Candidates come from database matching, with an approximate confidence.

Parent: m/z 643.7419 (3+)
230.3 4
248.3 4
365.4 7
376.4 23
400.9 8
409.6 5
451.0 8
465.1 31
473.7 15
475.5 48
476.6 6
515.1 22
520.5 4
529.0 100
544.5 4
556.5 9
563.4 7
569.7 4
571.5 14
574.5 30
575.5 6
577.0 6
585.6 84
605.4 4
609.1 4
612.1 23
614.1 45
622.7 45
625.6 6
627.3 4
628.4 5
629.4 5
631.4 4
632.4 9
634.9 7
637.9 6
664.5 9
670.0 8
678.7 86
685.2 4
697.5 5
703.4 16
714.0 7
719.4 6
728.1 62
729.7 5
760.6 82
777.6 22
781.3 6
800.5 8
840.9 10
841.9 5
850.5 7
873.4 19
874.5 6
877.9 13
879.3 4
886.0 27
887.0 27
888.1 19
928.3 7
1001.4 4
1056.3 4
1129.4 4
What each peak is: 365.4 is b3++, 376.4 is y1, 400.9 is b4++, 465.1 is b5++, 475.5 is y2, 476.6 is y2 isotope, 529.0 is b6++, 556.5 is y3-H2O or y8-H2O++, 574.5 is y3, 575.5 is y3 isotope, 585.6 is b7++, 614.1 is b8++, 678.7 is b9++, 703.4 is y4, 728.1 is b10++, 729.7 is b3, 760.6 is y5, 777.6 is b11++, 800.5 is b4
Candidates:
1. (+229.16)-K(+229.16)AAAQQLGEVVK(+229.16) 0.99
PTMs: a TMT 6/10/11-plex tag on the N-terminus, a TMT 6/10/11-plex tag on K1 and a TMT 6/10/11-plex tag on K12; Formula: C78[13C]12H156N19[15N]3O23; Calculated mass: 1928.2027 Da; Backbone bonds with an ion: 9 of 11; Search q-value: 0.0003; Protein: TATA-binding protein-associated factor 172 (BTAF1, O14981); Residues: 23-34; Taxon: Homo sapiens; Order not fixed by the main ion series: K1-A3

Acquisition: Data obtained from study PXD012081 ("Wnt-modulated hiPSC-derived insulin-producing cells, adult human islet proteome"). The sample under study is from Homo sapiens. Cells and islets lysed, FASP digestion, TMT 11-plex labelling, offline basic pH reversed-phase fractionation into 12 fractions; nanoLC (Accucore C18, 2.5 h gradient) on Orbitrap Fusion with multi-notch SPS-MS3 quantification. Sample conditions: run type: fraction series; material: hiPSC-derived pancreatic endocrine cells and adult pancreatic islets (mixed in TMT pool); extract: basic pH reversed-phase peptide fraction. Proteins were subjected to digestion with trypsin. MS instrument: Orbitrap Fusion | fragmentation: CID. Fragment m/z values are accurate only to about 0.5.